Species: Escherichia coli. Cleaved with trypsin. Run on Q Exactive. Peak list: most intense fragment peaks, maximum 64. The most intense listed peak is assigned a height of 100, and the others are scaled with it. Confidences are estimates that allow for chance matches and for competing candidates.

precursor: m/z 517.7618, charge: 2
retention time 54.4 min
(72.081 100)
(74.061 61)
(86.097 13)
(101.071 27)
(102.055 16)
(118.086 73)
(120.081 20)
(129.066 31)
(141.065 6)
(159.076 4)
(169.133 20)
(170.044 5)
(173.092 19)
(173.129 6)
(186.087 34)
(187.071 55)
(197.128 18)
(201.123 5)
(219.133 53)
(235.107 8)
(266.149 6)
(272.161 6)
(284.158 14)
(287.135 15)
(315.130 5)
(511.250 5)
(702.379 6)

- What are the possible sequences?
  GAGEPVSFATV
Est. probability: 0.99

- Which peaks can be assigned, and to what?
  - immonium V, 72.081
- immonium T, 74.061
- a2, 101.071
- immonium E, 102.055
- y1, 118.086
- immonium F, 120.081
- b2, 129.066
- internal-GE-CO, 159.076
- internal-PV-CO, 169.133
- internal-AT, 173.092
- b3, 186.087
- internal-GE, 187.071
- internal-PV, 197.128
- y2-H2O, 201.123
- y2, 219.133
- internal-SF, 235.107
- internal-PVS-H2O, 266.149
- y3-H2O, 272.161
- internal-PVS, 284.158
- a4, 287.135
- b4, 315.130
- b6, 511.250
- y7-H2O, 702.379

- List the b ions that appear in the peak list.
  b2, b3, b4 and b6.

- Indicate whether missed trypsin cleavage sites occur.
  None were missed.